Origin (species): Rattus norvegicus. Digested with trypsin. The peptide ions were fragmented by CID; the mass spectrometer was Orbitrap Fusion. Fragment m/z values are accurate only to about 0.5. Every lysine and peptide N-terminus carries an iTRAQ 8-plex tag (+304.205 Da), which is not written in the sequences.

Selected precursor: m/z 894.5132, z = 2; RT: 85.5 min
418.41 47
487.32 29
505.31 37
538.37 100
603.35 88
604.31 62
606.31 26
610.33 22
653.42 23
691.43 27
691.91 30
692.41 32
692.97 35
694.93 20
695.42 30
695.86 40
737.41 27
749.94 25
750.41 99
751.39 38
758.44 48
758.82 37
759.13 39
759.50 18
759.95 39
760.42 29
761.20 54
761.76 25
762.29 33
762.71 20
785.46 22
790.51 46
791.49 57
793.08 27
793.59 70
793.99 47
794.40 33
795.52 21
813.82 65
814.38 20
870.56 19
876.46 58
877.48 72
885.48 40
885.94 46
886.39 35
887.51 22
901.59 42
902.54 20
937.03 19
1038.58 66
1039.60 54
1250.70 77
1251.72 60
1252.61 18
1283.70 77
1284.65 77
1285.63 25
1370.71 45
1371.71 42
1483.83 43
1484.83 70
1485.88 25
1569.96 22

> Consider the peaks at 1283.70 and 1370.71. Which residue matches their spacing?
A difference of 87.01 is observed; it matches serine (S), residue mass 87.03.

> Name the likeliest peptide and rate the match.
#1 LSPWIHPDSK - very high, 99%

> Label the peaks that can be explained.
{"538.37": "y(2)", "750.41": "y(4)", "1250.70": "b(8)", "1284.65": "y(8)+i", "1283.70": "y(8)", "1038.58": "b(6)", "1251.72": "b(8)+i", "1039.60": "b(6)+i", "418.41": "b(1)", "1370.71": "y(9)", "1371.71": "y(9)+i", "901.59": "b(5)", "885.48": "precursor-H2O^2", "751.39": "y(4)+i", "505.31": "b(2)", "487.32": "b(2)-H2O", "760.42": "a(4)", "653.42": "y(3)", "887.51": "y(5)", "902.54": "b(5)+i"}

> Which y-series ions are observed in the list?
y2, y3, y4, y5, y8 and y9.

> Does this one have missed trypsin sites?
No.

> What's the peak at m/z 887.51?
m/z 887.51 corresponds to y(5), i.e. the last 5 residues (HPDSK), charge 1+.

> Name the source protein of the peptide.
Protein arginine N-methyltransferase 5 (Prmt5, A6KGU5), residues 86 to 95 (shared; other genes: 1).